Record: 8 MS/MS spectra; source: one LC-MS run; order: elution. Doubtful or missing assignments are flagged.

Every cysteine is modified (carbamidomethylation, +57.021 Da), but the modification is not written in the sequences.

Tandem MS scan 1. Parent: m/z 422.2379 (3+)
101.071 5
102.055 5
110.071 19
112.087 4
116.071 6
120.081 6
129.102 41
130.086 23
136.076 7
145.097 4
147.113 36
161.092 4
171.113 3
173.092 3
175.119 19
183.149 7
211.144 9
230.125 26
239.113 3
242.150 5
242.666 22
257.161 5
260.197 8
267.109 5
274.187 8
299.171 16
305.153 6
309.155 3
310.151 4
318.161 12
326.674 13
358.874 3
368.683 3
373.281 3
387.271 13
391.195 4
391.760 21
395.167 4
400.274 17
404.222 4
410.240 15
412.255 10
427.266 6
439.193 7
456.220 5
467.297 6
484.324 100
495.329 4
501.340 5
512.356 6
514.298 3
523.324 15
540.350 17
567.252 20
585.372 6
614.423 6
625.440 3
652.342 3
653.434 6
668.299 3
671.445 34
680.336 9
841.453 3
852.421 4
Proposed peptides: unknown
Neutral mass: 1263.692 Da

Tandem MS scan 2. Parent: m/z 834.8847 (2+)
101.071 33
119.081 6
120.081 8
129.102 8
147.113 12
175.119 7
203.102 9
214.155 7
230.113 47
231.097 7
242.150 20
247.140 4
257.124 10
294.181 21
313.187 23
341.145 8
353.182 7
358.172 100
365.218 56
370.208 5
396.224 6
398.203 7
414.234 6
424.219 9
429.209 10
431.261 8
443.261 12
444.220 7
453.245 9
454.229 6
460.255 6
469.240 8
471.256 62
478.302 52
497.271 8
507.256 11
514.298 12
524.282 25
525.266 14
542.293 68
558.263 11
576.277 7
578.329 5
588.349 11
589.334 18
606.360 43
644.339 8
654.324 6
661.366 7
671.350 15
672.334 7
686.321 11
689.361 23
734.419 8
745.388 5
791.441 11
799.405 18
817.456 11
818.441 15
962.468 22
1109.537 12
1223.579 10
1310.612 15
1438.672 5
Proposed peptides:
* TEQSNFYLQNGPDR | 90%
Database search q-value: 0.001 | Neutral mass: 1667.755 Da
What each peak is:
101.071 immonium Q
962.468 y8
799.405 y7
1310.612 y11
1109.537 y9
558.263 y5
686.321 y6
1223.579 y10
203.102 a2
341.145 b3-H2O
120.081 immonium F
231.097 b2
444.220 y4
175.119 y1
1438.672 y12

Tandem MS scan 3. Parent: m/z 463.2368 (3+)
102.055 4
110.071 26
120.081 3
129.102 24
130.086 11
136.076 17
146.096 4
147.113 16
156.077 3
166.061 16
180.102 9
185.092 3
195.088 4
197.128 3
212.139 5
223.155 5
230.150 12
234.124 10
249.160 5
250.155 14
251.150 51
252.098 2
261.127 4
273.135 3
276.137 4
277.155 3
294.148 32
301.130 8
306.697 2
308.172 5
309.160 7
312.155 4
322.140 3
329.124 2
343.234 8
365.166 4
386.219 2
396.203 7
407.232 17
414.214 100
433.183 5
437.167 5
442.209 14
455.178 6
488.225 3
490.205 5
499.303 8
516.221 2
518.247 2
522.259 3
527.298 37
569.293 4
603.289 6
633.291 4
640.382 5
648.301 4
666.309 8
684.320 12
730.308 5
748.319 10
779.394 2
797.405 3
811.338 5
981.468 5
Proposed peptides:
* IHYLLN[-17.0265]EDIM[+15.9949]K | 75%
Neutral mass: 1386.689 Da
What each peak is:
414.214 b3
251.150 b2
527.298 b4
294.148 y2
110.071 immonium H
129.102 y1-H2O
136.076 immonium Y
407.232 y3
147.113 y1
684.320 y6-CH4SO
230.150 y2-CH4SO
130.086 y1-NH3
748.319 y6
499.303 a4
343.234 y3-CH4SO
301.130 int HY
396.203 b3-H2O
455.178 int LN[-17.0265]ED
981.468 b8
223.155 a2
249.160 int YL-CO
640.382 b5
730.308 y6-H2O
102.055 immonium E
261.127 int IM[+15.9949]
633.291 y5-H2O
276.137 y2-H2O
522.259 y4
273.135 int HY-CO
277.155 int YL
797.405 y7-CH4SO
386.219 a3

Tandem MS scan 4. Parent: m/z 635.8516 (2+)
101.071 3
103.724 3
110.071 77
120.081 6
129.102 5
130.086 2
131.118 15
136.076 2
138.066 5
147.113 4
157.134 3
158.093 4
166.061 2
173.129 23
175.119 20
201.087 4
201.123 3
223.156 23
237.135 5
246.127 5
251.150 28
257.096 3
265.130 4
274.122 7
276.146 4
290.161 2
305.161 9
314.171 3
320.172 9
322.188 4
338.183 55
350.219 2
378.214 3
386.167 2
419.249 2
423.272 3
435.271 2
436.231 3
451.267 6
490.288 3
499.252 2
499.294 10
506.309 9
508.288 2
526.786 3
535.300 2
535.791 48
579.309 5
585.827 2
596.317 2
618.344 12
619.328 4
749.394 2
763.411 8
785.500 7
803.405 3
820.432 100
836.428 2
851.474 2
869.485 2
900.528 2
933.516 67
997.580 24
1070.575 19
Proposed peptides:
* TVHLGQEAIFR | 99%
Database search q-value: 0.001 | Neutral mass: 1269.689 Da
What each peak is:
820.432 y7
110.071 immonium H
933.516 y8
338.183 b3
535.791 y9²⁺
251.150 int HL
223.156 int HL-CO
173.129 a2
175.119 y1
1070.575 y9
506.309 y4
305.161 y2-NH3
320.172 b3-H2O
763.411 y6
120.081 immonium F
451.267 b4
237.135 int VH
322.188 y2
158.093 y1-NH3
201.087 int EA
436.231 int HLGQ
526.786 y9-H2O²⁺
803.405 y7-NH3
101.071 immonium Q
201.123 b2
423.272 a4
314.171 int EAI
350.219 int VHL
508.288 b5
435.271 y3
836.428 b8
386.167 int GQEA

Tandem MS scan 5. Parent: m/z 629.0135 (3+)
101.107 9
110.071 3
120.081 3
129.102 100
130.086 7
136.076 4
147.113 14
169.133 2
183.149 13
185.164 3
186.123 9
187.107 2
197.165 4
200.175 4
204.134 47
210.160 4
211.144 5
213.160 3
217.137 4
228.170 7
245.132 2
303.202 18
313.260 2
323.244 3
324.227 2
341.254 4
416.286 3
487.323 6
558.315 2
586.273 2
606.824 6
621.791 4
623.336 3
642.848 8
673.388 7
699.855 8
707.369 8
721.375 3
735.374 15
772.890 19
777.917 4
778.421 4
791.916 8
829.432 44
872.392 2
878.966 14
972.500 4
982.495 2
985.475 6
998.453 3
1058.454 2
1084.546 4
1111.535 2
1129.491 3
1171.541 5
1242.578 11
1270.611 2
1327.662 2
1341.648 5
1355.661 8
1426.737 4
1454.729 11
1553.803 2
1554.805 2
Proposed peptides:
* KVLMEGVRPSN[+0.9840]ADALVGK | 95%
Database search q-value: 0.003 | Neutral mass: 1884.019 Da
What each peak is:
129.102 y1-H2O
204.134 y2
829.432 y16²⁺
772.890 y15²⁺
303.202 y3
735.374 b14²⁺
878.966 y17²⁺
147.113 y1
101.107 a1
186.123 y2-H2O
707.369 y14²⁺
791.916 b15²⁺
642.848 y13²⁺
699.855 b13²⁺
130.086 y1-NH3
228.170 b2
673.388 y7
606.824 b11²⁺
487.323 y5
211.144 b2-NH3
217.137 int LM-CO
210.160 b2-H2O
972.500 y10
341.254 b3
200.175 a2
213.160 int VL
416.286 y4
623.336 parent-NH3³⁺
323.244 b3-H2O
185.164 int VL-CO
245.132 int LM
313.260 a3
187.107 y2-NH3
324.227 b3-NH3

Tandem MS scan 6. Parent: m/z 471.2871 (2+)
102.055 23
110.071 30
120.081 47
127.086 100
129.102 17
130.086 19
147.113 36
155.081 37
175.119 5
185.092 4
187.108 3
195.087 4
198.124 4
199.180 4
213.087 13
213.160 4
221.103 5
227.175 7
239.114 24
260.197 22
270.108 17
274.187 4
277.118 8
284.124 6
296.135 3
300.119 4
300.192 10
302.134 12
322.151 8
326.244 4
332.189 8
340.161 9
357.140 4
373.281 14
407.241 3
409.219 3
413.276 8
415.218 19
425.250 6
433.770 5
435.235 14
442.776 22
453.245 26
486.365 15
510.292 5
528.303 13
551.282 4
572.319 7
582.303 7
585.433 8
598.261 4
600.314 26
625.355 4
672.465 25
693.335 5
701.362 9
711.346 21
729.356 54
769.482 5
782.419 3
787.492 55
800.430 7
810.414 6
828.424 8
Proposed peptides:
* GPDSVLLIK | 75%
Neutral mass: 940.560 Da
What each peak is:
127.086 a2
787.492 y7
155.081 b2
147.113 y1
672.465 y6
442.776 y8²⁺
260.197 y2
415.218 int DSVL
130.086 y1-NH3
270.108 b3
129.102 y1-H2O
486.365 y4
373.281 y3
213.087 int PD
302.134 int DSV
300.192 int SVL
585.433 y5
413.276 int SVLL
227.175 int LL
284.124 int DSV-H2O
769.482 y7-H2O
433.770 y8-H2O²⁺
300.119 int PDS
551.282 b6-H2O
185.092 int PD-CO
199.180 int LL-CO
326.244 int VLL
213.160 int VL
625.355 int PDSVLL
357.140 b4
187.108 int SV

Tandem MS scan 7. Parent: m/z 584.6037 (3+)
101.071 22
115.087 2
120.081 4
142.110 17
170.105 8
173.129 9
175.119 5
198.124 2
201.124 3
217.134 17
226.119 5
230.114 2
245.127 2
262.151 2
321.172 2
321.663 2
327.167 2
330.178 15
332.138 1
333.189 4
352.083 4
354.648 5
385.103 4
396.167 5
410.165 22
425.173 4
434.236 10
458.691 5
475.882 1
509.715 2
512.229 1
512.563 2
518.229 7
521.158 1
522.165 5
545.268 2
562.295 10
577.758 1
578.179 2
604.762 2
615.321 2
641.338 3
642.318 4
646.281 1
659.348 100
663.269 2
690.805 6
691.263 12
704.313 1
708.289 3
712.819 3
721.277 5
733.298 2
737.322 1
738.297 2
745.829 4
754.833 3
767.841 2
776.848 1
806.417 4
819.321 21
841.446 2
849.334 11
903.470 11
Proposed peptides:
* SLQPEIQPFPQTASR + an iron(III) ion in place of three protons (+52.911 Da) (site open) | 90%
Neutral mass: 1750.789 Da
What each peak is:
659.348 y6
101.071 immonium Q
330.178 y6²⁺
849.334 b7
903.470 y8
434.236 y4
562.295 y5
173.129 a2
175.119 y1
226.119 int QP
721.277 b6
120.081 immonium F
642.318 y6-NH3
806.417 y7
333.189 y3
641.338 y6-H2O
201.124 b2
230.114 int QT
245.127 y2-NH3
321.663 y6-NH3²⁺
327.167 int PQT
545.268 y5-NH3
321.172 y6-H2O²⁺
198.124 int QP-CO
262.151 y2
521.158 int LQPE[+52.9115]

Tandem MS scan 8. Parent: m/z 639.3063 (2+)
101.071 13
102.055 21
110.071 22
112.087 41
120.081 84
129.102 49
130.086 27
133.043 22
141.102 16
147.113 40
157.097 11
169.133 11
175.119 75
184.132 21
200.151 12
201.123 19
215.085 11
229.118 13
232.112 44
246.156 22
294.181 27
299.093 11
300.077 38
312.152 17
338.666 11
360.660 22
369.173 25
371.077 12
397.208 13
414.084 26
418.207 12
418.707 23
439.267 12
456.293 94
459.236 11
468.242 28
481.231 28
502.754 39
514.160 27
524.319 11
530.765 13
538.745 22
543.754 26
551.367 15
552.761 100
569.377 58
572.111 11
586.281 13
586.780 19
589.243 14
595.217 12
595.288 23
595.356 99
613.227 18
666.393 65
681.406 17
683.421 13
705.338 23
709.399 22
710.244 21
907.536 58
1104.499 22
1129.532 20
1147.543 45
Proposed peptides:
* DLDVVNIPLAR + an iron(III) ion in place of three protons (+52.911 Da) (site open) | 90%
Neutral mass: 1276.598 Da
What each peak is:
456.293 y4
175.119 y1
666.393 y6-NH3
569.377 y5
112.087 immonium R-NH3
246.156 y2
201.123 a2
229.118 b2
683.421 y6
439.267 y4-NH3

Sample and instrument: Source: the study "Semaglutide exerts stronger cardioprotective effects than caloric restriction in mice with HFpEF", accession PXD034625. Sample: Mus musculus. Experimental condition: material: blood plasma. For digestion, trypsin was used. For these spectra the fragmentation method was HCD.